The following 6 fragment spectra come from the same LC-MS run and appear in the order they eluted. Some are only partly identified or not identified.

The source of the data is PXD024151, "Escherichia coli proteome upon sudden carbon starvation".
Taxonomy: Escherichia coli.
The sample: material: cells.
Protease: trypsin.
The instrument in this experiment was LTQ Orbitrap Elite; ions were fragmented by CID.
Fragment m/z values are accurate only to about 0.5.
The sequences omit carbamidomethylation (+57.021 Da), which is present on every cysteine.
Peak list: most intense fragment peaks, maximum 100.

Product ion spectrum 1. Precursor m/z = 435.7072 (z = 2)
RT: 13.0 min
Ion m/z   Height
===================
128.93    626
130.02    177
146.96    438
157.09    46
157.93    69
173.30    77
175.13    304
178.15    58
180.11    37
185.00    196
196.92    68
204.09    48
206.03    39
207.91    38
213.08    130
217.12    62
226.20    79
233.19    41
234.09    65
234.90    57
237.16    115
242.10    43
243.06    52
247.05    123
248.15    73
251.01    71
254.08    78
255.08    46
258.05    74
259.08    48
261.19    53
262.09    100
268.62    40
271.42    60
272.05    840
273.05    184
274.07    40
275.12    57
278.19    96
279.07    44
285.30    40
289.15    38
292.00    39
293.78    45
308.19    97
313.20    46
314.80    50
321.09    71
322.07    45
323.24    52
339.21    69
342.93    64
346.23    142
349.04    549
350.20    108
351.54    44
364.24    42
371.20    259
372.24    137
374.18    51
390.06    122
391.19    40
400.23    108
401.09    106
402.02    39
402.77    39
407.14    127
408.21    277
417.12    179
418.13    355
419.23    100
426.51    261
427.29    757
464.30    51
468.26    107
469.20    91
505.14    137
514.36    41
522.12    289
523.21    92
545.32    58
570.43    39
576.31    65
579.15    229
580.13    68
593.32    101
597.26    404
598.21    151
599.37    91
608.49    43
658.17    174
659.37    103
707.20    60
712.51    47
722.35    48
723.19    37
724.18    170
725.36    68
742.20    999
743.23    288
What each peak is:
y1: 146.96
y2: 278.19
y3: 349.04
y5: 579.15
y6: 742.20
b2: 292.00
b3: 407.14
b4: 522.12
b6: 724.18
y1-H2O: 128.93
b2-NH3: 275.12
b3-NH3: 390.06
b4-NH3: 505.14
b6-NH3: 707.20
precursor-H2O 2+: 426.51
y3 iso1: 350.20
b3-NH3 iso1: 391.19
b4 iso1: 523.21
y5 iso1: 580.13
b6 iso1: 725.36
y6 iso1: 743.23
Call: KYDDAMK
Confidence: 99%
Precursor error: +5.2 ppm
Explained intensity: 36%
Bond coverage: 6 of 6

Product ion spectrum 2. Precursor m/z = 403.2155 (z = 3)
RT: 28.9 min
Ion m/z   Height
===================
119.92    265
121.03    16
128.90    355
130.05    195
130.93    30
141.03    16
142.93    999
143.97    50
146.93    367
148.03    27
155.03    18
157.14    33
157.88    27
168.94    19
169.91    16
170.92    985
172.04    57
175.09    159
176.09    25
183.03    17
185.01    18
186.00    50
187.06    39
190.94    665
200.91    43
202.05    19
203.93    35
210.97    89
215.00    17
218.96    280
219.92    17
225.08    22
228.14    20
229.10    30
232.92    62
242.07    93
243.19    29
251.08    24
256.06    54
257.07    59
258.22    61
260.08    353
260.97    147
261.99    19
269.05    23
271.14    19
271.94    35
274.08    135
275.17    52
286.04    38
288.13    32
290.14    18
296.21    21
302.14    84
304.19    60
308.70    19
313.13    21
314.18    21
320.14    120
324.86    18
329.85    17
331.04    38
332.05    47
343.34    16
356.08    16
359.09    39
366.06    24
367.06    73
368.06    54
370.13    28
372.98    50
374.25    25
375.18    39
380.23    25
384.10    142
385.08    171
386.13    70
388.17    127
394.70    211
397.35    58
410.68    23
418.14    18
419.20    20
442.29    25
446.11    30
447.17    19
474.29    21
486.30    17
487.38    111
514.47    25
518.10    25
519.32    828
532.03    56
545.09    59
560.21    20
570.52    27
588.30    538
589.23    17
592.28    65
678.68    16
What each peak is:
y1: 146.93
y2: 260.08
y4: 518.10
b2: 242.07
y1-H2O: 128.90
immonium F: 119.92
Call: KIEDFGEEIK
Confidence: 50%

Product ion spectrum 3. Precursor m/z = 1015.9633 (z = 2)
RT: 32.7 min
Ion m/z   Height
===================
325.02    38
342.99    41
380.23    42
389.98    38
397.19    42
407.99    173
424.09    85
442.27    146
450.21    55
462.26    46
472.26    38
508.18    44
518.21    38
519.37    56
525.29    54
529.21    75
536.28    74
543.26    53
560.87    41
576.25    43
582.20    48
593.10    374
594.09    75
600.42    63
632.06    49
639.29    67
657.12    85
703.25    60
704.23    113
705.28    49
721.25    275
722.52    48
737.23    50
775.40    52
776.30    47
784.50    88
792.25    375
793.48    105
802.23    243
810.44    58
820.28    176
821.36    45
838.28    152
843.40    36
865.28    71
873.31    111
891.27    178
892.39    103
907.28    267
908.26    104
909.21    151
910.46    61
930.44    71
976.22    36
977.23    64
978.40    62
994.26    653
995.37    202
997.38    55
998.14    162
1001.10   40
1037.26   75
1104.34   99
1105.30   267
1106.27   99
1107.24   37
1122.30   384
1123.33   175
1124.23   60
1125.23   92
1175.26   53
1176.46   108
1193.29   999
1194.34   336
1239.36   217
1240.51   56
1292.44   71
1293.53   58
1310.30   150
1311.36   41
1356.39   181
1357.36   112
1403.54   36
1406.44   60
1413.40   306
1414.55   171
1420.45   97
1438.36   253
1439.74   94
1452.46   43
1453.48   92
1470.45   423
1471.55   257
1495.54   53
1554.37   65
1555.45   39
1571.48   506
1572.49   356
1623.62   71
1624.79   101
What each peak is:
y12: 1310.30
y13: 1438.36
y15: 1623.62
b3: 407.99
b5: 593.10
b6: 721.25
b14 2+: 784.50
y8-NH3: 802.23
y9-NH3: 930.44
y12-H2O: 1292.44
y13-H2O: 1420.45
b3-H2O: 389.98
b5-NH3: 576.25
b6-H2O: 703.25
b6-NH3: 704.23
b5 iso1: 594.09
y12 iso1: 1311.36
Call: (+42.01)-MSFNAKDM(+15.99)TQGGQIASMR
Confidence: 90%
Precursor error: +5.0 ppm
Explained intensity: 17%
Bond coverage: 4 of 17

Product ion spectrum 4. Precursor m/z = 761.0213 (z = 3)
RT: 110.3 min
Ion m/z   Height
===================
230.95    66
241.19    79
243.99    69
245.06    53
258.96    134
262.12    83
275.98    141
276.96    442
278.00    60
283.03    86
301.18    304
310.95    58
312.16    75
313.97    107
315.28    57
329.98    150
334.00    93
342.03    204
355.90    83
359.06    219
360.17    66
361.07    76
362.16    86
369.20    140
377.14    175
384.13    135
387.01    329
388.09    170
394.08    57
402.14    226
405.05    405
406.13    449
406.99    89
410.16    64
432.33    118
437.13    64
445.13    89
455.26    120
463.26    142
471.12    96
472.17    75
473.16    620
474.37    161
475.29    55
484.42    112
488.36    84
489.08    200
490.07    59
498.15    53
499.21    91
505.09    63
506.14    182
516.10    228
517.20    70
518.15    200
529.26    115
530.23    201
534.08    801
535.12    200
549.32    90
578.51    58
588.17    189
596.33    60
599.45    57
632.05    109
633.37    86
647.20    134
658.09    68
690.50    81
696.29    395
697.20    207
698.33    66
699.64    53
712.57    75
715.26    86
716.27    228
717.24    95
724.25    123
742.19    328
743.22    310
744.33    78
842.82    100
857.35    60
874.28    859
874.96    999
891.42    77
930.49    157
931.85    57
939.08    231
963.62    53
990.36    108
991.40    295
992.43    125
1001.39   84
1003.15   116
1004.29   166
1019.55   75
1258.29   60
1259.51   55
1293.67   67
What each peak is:
y4: 518.15
y5: 633.37
y7: 857.35
y8 2+: 473.16
y9: 1001.39
y12 2+: 696.29
y15 2+: 874.28
b3: 275.98
b5: 534.08
b8: 891.42
b18 2+: 1004.29
b5-H2O: 516.10
a5: 506.14
y3-H2O or b4-H2O: 387.01
y3 or b4: 405.05
y16 2+ or b17 2+: 939.08
b5-H2O iso1: 517.20
b5 iso1: 535.12
Call: AGFEEPM(+15.99)LQNFGSSHDIMVR
Confidence: 99%
Precursor error: +5.1 ppm
Explained intensity: 32%
Bond coverage: 9 of 19

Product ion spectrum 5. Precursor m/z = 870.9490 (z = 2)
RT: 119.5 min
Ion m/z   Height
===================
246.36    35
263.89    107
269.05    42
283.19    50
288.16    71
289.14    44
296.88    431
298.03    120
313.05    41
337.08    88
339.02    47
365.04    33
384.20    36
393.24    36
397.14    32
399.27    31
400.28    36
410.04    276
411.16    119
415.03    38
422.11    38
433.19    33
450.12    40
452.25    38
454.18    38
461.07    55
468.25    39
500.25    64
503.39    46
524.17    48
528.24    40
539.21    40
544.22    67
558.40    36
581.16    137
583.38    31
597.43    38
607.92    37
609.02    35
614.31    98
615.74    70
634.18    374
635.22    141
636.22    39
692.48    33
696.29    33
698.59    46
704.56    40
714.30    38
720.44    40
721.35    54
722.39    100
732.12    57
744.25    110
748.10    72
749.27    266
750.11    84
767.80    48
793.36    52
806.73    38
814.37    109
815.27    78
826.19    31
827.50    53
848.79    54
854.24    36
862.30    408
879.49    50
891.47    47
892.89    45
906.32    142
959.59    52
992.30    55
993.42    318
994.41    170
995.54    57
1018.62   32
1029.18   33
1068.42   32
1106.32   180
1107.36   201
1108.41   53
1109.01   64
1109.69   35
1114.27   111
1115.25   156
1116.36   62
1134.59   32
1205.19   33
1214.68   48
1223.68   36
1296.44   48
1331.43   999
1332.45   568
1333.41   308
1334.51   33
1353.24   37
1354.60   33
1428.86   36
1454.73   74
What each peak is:
y5: 634.18
y6: 749.27
y7: 862.30
y8: 993.42
y9: 1106.32
y11: 1331.43
y14 2+: 814.37
b4: 410.04
b8: 879.49
b9: 992.30
b10: 1107.36
b3-H2O: 263.89
b4-NH3: 393.24
y6 iso1: 750.11
y8 iso1: 994.41
b10 iso1: 1108.41
y11 iso1: 1332.45
Call: IPAQPQLMLDMEQAR
Confidence: 99%
Precursor error: +7.8 ppm
Explained intensity: 45%
Bond coverage: 7 of 14

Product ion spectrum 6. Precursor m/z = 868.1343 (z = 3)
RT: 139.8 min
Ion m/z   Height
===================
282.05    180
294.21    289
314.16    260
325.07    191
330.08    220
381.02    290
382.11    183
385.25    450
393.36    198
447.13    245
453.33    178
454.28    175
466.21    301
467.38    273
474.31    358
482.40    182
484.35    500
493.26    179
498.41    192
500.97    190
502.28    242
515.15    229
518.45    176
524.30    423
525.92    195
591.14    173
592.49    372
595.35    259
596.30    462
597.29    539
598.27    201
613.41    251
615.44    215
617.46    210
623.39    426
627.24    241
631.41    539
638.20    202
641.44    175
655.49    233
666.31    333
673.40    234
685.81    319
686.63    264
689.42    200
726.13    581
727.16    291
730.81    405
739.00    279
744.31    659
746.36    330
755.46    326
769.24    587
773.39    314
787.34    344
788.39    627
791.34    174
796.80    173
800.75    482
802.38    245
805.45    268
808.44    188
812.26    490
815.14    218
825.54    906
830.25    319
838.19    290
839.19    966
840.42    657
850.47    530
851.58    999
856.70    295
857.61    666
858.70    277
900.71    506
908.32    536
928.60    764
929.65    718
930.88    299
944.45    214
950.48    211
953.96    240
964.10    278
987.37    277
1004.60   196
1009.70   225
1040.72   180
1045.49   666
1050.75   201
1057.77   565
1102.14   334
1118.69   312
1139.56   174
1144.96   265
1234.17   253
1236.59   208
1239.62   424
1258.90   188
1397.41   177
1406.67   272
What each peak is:
y2: 294.21
y4: 493.26
y5: 592.49
y9: 1045.49
y14 2+: 773.39
y15 2+: 838.19
b3: 314.16
b5: 502.28
b6: 631.41
b7: 744.31
b8: 857.61
b9: 928.60
b10: 1057.77
b12: 1258.90
b6-H2O: 613.41
b8 iso1: 858.70
Call: ALESTELLAENSADLPKDIVAQFK
Confidence: 99%
Precursor error: +10.5 ppm
Explained intensity: 19%
Bond coverage: 12 of 23